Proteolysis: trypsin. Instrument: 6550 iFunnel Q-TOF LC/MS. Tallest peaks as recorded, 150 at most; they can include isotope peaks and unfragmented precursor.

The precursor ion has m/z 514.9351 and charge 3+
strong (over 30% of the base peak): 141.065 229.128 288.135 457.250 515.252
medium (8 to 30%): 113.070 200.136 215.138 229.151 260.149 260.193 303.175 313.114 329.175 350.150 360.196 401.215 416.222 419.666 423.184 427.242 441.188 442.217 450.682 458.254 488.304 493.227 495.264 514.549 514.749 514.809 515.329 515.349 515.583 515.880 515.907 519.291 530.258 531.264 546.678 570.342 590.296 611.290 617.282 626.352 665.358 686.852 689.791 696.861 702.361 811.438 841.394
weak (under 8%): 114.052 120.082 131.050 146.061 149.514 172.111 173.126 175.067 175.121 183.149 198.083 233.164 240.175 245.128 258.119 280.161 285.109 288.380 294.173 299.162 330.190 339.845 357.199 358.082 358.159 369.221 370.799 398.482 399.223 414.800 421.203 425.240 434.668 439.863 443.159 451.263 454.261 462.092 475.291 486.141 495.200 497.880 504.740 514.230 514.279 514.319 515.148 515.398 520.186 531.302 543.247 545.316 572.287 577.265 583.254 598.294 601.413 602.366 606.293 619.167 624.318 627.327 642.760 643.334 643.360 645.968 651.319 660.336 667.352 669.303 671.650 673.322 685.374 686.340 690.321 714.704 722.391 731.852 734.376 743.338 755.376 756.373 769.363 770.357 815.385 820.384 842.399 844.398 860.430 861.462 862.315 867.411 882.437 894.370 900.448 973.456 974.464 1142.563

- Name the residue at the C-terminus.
  Arginine, R.

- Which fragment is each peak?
  113.070 (a1); 120.082 (Imm-F); 141.065 (b1); 175.121 (y1); 229.128 (y4++); 288.135 (b2); 358.159 (int(ELD)); 360.196 (y3); 401.215 (b3); 442.217 (y8-NH3++); 457.250 (y4); 458.254 (y4 M+1); 530.258 (b4); 531.264 (b4 M+1); 643.334 (b5); 667.352 (y6-NH3); 841.394 (b7-H2O); 842.399 (b7-H2O M+1); 882.437 (y8-H2O); 900.448 (y8); 973.456 (b8); 974.464 (b8 M+1); 1142.563 (y10)

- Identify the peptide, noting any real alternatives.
  [Carbamyl]-PFLELDTNLPANR, probability 85%

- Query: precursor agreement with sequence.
  The theoretical m/z is 514.9352, which gives an error of -0.2 ppm.

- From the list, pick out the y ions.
  y1, y3, y4, y8 and y10.

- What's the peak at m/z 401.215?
  Ion b3 is the peak at m/z 401.215: the first 3 residues (PFL), charge 1+.

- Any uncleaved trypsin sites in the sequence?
  No, none.